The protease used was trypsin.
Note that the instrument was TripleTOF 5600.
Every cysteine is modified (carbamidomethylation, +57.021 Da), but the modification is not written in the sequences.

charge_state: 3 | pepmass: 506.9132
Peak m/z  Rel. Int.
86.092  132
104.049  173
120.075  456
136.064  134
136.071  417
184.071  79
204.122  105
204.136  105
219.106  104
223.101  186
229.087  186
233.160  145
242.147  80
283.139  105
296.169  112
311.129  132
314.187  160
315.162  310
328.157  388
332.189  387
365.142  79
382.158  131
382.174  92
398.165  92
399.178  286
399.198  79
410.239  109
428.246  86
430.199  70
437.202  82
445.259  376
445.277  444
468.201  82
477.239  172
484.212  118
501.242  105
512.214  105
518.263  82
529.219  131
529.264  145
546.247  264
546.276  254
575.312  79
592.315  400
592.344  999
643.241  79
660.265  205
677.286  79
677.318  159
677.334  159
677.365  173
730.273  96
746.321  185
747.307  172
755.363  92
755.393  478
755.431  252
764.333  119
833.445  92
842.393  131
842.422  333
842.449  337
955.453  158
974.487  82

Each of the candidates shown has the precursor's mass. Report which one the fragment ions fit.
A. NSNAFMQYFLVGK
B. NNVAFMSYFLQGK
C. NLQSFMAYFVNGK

It's B: NNVAFMSYFLQGK. Series b and y, matched ions: 1 for A, 10 for B and 2 for C.

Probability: 0.99
Explained peaks: 204.14 = y2; 315.16 = y3-NH3; 328.16 = b3; 332.19 = y3; 382.17 = b4-NH3; 399.20 = b4; 428.25 = y4-NH3; 445.28 = y4; 501.24 = precursor-NH3^3; 546.28 = b5; 575.31 = y5-NH3; 592.34 = y5; 677.32 = b6; 746.32 = b7-H2O; 747.31 = b7-NH3; 764.33 = b7; 842.45 = y7; 955.45 = y8-H2O